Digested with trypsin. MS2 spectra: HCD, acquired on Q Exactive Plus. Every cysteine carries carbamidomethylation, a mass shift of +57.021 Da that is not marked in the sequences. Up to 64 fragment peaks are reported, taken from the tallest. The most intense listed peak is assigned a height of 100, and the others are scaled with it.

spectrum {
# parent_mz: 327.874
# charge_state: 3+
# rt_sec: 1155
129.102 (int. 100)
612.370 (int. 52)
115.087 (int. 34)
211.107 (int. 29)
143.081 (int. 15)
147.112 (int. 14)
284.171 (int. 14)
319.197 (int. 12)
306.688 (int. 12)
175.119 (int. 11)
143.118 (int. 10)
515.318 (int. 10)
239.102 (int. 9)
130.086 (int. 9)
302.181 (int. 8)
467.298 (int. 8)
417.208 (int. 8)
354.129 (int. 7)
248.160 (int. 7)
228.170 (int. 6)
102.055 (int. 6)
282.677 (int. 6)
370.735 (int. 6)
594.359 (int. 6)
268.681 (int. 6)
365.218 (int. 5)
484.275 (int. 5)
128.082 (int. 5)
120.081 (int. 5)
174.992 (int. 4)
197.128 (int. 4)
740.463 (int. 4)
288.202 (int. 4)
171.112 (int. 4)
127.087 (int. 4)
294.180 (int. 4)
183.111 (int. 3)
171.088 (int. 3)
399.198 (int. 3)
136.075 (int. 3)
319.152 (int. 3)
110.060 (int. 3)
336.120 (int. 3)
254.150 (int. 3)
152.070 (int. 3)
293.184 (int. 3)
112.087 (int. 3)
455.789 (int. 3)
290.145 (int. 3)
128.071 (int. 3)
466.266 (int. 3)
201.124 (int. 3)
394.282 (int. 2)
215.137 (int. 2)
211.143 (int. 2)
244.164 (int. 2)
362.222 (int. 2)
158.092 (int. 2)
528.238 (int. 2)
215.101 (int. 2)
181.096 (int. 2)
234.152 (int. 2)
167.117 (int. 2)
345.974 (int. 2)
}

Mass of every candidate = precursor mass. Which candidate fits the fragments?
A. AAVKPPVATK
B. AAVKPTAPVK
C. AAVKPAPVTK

AAVKPPVATK, listed as A.

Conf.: very strong
Ions assigned:
147.112  y1
248.160  y2
319.197  y3
515.318  y5
612.370  y6
306.688  y6++
740.463  y7
370.735  y7++
455.789  y9++
143.081  b2
467.298  b5
234.152  b5++
282.677  b6++
129.102  y1-H2O
130.086  y1-NH3
201.124  y4-NH3++
594.359  y6-H2O
362.222  y7-NH3++
115.087  a2
294.180  internal PPV
365.218  internal PPVA
466.266  internal PPVAT